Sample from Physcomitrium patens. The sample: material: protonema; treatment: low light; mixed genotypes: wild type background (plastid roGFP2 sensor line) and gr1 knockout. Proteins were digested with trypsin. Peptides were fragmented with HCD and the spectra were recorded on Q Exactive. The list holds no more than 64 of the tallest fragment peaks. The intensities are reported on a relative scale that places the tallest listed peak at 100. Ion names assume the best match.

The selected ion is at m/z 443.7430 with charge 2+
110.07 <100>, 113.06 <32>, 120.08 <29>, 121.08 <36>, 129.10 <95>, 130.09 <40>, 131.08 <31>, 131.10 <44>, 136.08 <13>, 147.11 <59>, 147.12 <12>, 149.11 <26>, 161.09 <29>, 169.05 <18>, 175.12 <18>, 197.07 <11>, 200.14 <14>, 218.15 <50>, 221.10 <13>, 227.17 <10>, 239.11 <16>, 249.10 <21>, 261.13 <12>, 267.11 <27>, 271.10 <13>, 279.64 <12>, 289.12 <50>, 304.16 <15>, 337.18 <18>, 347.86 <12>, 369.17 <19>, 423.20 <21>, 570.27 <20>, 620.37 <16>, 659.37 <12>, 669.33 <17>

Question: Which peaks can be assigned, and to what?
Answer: y1 +K (147.11), y2 +A (218.15), y6 (620.37), b2 +HE (267.11), b4 +GV (423.20), b5 +F (570.27), b6 +V (669.33), y1-H2O (129.10), y1-NH3 (130.09), y2-H2O (200.14), b2-H2O (249.10), a2 (239.11), GVF internal (304.16), imm(H) (110.07), imm(F) (120.08)

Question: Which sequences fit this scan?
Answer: HEGVFVAK
Posterior probability: 0.99

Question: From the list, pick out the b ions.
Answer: b2, b4, b5 and b6.

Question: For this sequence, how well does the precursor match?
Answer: Compared with the calculated m/z (443.7427), the error amounts to +0.7 ppm.

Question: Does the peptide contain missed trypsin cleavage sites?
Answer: It has none.